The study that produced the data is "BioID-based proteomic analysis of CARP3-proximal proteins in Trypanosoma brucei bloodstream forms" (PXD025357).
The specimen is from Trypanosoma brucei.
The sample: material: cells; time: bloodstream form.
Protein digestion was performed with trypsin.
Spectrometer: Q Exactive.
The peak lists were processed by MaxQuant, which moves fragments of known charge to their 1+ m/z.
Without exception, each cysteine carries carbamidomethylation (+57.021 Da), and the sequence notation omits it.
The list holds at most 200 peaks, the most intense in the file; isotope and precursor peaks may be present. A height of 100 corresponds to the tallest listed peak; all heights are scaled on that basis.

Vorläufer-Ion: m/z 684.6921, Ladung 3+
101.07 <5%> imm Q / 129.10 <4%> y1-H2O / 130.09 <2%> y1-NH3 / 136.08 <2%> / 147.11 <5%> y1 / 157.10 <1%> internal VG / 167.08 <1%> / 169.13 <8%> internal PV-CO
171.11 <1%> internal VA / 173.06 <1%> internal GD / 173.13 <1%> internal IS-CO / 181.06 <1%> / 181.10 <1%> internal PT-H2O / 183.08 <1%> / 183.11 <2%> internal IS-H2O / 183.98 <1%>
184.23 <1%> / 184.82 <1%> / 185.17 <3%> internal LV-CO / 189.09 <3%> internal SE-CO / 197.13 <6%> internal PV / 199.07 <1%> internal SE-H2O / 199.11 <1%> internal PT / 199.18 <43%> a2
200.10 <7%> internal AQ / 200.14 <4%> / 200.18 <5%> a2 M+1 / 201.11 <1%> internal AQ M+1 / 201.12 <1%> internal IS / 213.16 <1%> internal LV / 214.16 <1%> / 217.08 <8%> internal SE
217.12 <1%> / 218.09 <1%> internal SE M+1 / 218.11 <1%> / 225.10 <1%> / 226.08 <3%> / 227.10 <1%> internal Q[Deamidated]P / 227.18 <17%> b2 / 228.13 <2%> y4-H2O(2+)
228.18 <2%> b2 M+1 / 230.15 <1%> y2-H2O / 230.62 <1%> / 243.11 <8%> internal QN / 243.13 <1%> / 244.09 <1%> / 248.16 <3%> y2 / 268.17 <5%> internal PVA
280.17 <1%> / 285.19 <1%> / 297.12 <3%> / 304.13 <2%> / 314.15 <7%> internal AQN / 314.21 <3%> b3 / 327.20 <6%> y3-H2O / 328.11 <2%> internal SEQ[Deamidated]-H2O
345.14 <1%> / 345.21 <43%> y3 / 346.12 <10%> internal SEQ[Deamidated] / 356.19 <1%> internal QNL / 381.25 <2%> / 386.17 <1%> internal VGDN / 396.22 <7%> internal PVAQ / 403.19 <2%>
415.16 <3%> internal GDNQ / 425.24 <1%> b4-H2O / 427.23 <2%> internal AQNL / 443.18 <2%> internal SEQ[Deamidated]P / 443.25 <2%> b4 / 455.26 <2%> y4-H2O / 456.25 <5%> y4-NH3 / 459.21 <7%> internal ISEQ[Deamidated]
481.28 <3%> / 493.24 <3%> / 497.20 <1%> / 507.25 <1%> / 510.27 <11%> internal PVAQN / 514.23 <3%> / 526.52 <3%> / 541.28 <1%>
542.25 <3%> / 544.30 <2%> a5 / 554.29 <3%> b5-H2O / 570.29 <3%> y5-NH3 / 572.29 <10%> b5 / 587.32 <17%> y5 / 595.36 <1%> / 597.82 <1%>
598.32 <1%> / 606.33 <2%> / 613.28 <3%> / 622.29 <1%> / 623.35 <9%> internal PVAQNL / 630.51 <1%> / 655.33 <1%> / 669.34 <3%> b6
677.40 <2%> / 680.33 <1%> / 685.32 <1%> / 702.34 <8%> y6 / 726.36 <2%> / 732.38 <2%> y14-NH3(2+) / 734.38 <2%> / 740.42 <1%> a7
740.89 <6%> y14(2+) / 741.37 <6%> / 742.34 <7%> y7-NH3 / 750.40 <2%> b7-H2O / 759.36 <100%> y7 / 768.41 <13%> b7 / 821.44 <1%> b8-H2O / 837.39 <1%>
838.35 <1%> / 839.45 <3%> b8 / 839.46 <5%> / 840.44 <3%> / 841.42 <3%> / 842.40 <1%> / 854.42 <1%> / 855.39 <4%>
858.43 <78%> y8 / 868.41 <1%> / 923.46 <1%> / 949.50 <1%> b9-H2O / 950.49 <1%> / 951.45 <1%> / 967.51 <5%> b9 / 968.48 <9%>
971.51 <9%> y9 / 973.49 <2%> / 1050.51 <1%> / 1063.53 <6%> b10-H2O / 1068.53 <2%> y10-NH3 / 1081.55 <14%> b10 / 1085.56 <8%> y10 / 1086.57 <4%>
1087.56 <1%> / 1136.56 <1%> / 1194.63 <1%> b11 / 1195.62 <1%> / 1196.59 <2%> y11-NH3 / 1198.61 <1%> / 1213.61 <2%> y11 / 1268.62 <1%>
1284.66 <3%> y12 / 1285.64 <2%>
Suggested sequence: LISEQ[Deamidated]PVAQNLVGDNQPTK
ID confidence: almost certain, 99%
Modified residues: deamidation on Q5; Precursor mass error: +0.5 ppm; Protein: Variant surface glycoprotein MITAT 1.2 (P26332); Protein positions: 341-359; Stretches of unproven order: N15-Q16